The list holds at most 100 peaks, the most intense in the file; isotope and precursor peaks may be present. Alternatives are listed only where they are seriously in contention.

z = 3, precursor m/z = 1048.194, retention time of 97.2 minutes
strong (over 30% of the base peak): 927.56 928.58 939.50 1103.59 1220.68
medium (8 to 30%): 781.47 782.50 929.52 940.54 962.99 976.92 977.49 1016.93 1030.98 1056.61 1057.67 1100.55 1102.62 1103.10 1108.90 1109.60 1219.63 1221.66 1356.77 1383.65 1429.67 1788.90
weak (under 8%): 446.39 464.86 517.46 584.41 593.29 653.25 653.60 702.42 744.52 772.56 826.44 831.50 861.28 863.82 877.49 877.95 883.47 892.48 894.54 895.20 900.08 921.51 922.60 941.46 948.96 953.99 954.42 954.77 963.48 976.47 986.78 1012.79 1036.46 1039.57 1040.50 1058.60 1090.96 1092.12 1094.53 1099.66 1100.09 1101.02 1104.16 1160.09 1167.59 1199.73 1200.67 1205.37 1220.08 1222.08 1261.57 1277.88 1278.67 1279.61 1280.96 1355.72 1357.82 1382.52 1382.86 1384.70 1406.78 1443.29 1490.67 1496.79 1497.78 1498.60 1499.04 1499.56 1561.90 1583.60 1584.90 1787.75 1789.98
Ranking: {"GTKPTVNQLPYGVGFSNYYEPQGGAASVLK": "secure"}
Mods: none
Theoretical neutral mass: 3141.5771 Da
Matched intensity: 43%
Bond coverage: 13 of 29
Protein match: NADP-dependent oxidoreductase domain-containing protein (AB1Y20_007645, A0AB34IWQ3)
Position in protein: 209-238
Peak assignments:
446.39  y4+
517.46  y5+
584.41  b6+
702.42  y8+
826.44  b8+
894.54  y17++
921.51  b9-H2O+
927.56  y10+
928.58  y10+ 13C
939.50  b9+
1036.46  b10+
1039.57  y11-NH3+
1040.50  y11-NH3+ 13C
1056.61  y11+
1057.67  y11+ 13C
1102.62  y21++
1108.90  b20++
1199.73  b11+
1219.63  y12+
1220.68  b22++
1355.72  b13+
1383.65  b27-H2O++
1496.79  y14+
1787.75  y17+

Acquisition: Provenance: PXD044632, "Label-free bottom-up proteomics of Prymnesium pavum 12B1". Organism: Prymnesium parvum. Experimental condition: strain: 12B1; material: lyophilized cell pellet; extract: tryptic peptides (urea/SDS lysate). The protease here was trypsin. The instrument was Orbitrap Fusion, and the fragmentation method was CID. Fragments were measured at unit resolution, so match them within 0.5 m/z.